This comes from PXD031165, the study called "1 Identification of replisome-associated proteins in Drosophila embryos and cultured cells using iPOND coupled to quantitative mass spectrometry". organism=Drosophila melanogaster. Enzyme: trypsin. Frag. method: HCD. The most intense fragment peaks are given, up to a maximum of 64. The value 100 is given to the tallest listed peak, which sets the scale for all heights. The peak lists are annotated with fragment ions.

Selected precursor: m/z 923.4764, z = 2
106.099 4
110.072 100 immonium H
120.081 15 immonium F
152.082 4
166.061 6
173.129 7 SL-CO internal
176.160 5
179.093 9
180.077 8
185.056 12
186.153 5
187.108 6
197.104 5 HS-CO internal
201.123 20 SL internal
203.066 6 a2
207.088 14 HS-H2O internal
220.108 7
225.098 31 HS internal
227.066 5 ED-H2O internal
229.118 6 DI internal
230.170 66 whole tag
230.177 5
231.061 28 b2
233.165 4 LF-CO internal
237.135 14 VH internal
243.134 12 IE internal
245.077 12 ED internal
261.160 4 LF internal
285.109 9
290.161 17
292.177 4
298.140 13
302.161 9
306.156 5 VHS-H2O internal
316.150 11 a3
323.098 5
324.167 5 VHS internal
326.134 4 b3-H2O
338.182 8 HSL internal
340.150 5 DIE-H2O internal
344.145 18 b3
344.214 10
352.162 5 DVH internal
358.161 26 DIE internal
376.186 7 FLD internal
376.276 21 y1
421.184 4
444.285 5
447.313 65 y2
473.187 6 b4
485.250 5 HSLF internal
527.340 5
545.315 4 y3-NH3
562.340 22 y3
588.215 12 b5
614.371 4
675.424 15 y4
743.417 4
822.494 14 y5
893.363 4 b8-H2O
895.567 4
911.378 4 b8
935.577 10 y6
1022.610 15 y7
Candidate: DDIEDVHSLFLDAK[TMT6plex] (99%)
Calculated mass: 1844.9359 Da
Precursor mass error: +1.3 ppm
Bonds covered: 11 of 13
Organism: Drosophila melanogaster
Order not shown by the fragments: V6-H7